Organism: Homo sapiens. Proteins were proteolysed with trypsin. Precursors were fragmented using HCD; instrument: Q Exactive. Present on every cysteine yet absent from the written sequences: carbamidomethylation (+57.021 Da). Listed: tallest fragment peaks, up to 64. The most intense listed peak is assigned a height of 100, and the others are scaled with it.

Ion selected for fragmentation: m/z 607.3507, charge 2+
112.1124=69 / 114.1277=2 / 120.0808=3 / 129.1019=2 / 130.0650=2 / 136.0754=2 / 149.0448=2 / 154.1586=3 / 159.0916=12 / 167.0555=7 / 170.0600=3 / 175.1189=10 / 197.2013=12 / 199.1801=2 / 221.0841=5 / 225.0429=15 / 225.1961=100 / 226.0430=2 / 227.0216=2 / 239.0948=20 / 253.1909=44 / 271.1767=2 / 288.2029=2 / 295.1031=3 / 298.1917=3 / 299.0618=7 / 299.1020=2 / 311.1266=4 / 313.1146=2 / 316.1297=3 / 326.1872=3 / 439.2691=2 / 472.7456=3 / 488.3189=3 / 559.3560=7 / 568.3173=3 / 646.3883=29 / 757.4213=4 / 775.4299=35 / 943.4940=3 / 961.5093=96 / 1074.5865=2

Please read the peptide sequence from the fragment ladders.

Precursor record: m/z 607.3507 | charge 2+ | neutral mass 1212.687 Da.

y ions in order from the C-terminus, measured from water plus a proton (19.018):
y1 175.1189: +156.1011 = R
y2 288.2029: +113.0840 = L/I
y4 488.3189: +200.1160 = a gap, perhaps L/I + S, or T + V
y5 559.3560: +71.0371 = A
y6 646.3883: +87.0323 = S
y7 775.4299: +129.0416 = E
y8 961.5093: +186.0794 = W
y9 1074.5865: +113.0772 = L/I
Remaining mass between the last y ion and MH+: 139.11 = L/I with the terminal +26.02

We read the b series from the N-terminus, starting from a proton (1.007):
b? 253.1909: +252.1836 = residues left unassigned
b? 439.2691: +186.0782 = W
b? 568.3173: +129.0482 = E

Putting the steps together: [Delta:H(2)C(2)]-LLWESA{200.1160}LR. This is not a full sequence. Each L may be isoleucine.

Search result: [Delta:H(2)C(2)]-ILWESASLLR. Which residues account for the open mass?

200.1160: SL, 200.116 by calculation
Calculated mass 1212.687 Da; observed 1212.687 Da.

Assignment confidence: 0.85
Peak identities:
- y1, 175.1189
- y2, 288.2029
- y4, 488.3189
- y5, 559.3560
- y6, 646.3883
- y7, 775.4299
- y8, 961.5093
- y9, 1074.5865
- b2, 253.1909
- b3, 439.2691
- b4, 568.3173
- y2-17, 271.1767
- y7-18, 757.4213
- y8-18, 943.4940
- y8-17^2+, 472.7456
- a1, 112.1124
- a2, 225.1961
- WE internal, 316.1297
- Imm-W, 159.0916